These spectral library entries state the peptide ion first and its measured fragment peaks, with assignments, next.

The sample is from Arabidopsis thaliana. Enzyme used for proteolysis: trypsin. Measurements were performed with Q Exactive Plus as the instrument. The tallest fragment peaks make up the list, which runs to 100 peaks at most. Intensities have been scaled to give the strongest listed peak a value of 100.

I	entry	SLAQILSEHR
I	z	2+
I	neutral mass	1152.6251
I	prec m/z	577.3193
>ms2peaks
84.045, 14% (immonium E-H2O)
84.081, 10%
86.097, 100% (immonium L/I)
87.056, 6%
89.071, 5%
97.516, 4%
101.071, 23% (immonium Q)
102.055, 16% (immonium E)
104.053, 5%
110.071, 16% (immonium H)
112.087, 3% (immonium R-NH3)
120.081, 18%
129.065, 4%
129.102, 21%
130.064, 10%
130.086, 8%
136.076, 16%
143.117, 12%
145.060, 3%
147.112, 12%
148.097, 4%
157.097, 6%
159.077, 3%
159.092, 9%
171.112, 11%
173.128, 100% (a2)
175.119, 31% (y1)
183.076, 7%
186.087, 3%
189.087, 4% (int. SE-CO)
197.128, 3%
200.102, 36% (int. AQ)
201.123, 84% (b2)
207.113, 3%
209.104, 3%
210.025, 3%
214.154, 5% (int. QI-CO)
215.139, 6%
217.080, 3% (int. SE)
229.119, 3%
235.107, 3%
235.144, 5%
239.095, 6%
242.150, 3% (int. QI)
243.134, 5%
245.076, 3%
249.122, 6%
254.150, 4% (b3-H2O)
260.196, 3%
263.137, 3%
270.181, 3%
272.159, 19% (b3)
277.116, 3%
285.008, 3%
289.186, 14%
295.149, 3% (y2-NH3)
296.158, 4%
300.155, 9%
312.177, 35% (y2)
313.185, 15% (int. LAQ)
323.143, 3%
346.136, 3%
355.069, 13%
377.711, 3% (y6^2)
382.208, 3% (b4-H2O)
383.194, 3% (b4-NH3)
400.218, 17% (b4)
432.737, 8% (y7-H2O^2)
433.232, 9% (y7-NH3^2)
440.236, 8%
441.219, 7% (y3)
459.742, 5%
477.257, 6% (y8^2)
485.307, 4% (a5)
513.301, 8% (b5)
528.251, 42% (y4)
549.297, 4%
549.743, 3%
559.284, 3%
593.261, 7%
596.327, 14%
641.335, 79% (y5)
666.787, 5%
707.363, 3%
725.365, 8%
754.419, 63% (y6)
854.407, 7%
864.461, 3% (y7-H2O)
865.452, 8% (y7-NH3)
882.479, 28% (y7)
902.503, 6%
903.493, 4%
918.473, 3%
936.487, 5% (y8-NH3)
953.512, 41% (y8)
969.431, 9%
1080.466, 3%
1098.469, 3%
1185.517, 11%
1186.505, 4%
Confidence in the match: secure

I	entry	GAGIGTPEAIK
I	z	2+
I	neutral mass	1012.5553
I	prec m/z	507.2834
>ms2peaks
72.081, 26%
74.061, 8% (immonium T)
75.056, 2%
84.045, 5% (immonium E-H2O)
84.081, 25% (immonium K-NH3)
86.097, 100% (immonium L/I)
87.056, 4%
88.040, 3%
101.071, 21% (a2)
102.055, 7% (immonium E)
104.053, 4%
104.071, 2%
110.071, 18%
116.071, 3%
117.066, 3%
120.081, 62%
129.066, 19% (b2)
129.102, 31% (y1-H2O)
130.086, 15% (y1-NH3)
136.076, 8%
141.066, 3%
143.118, 44%
145.060, 4%
147.113, 22% (y1)
148.097, 8%
149.023, 3%
157.096, 2%
158.093, 3% (a3)
159.076, 3%
159.113, 3%
166.062, 3%
169.097, 2%
169.133, 4%
171.113, 9%
173.128, 2%
175.120, 12%
177.102, 2%
185.165, 2%
186.087, 25% (b3)
187.108, 3%
189.088, 2%
197.128, 3%
201.123, 5%
207.113, 5%
217.137, 3%
221.128, 3%
227.102, 4%
228.134, 2% (int. GIG)
229.119, 3%
233.167, 2%
235.107, 3%
244.129, 2%
244.165, 3%
247.108, 3%
253.165, 5%
260.196, 4% (y2)
262.139, 10%
271.176, 28% (a4)
284.161, 3%
292.129, 3%
294.180, 3%
298.139, 9% (int. PEA)
299.171, 4% (b4)
331.234, 5% (y3)
393.183, 2%
394.182, 4%
403.197, 3%
411.227, 3%
414.240, 2%
420.994, 5%
421.751, 3%
434.249, 4% (y9-H2O^2)
438.199, 3%
439.228, 2% (b6-H2O)
448.251, 10%
456.208, 8%
498.274, 6% (precursor-H2O^2)
512.271, 2%
513.260, 3%
541.301, 2%
547.318, 5%
551.283, 9%
557.330, 21% (y5)
563.286, 3%
569.290, 3%
616.344, 7%
621.288, 3%
634.350, 12%
643.328, 5%
658.375, 6% (y6)
685.370, 2%
697.387, 10% (y7-H2O)
715.397, 58% (y7)
721.383, 21%
746.431, 2%
805.380, 5%
828.477, 4% (y8)
868.444, 2%
885.497, 6% (y9)
904.456, 2%
Confidence in the match: secure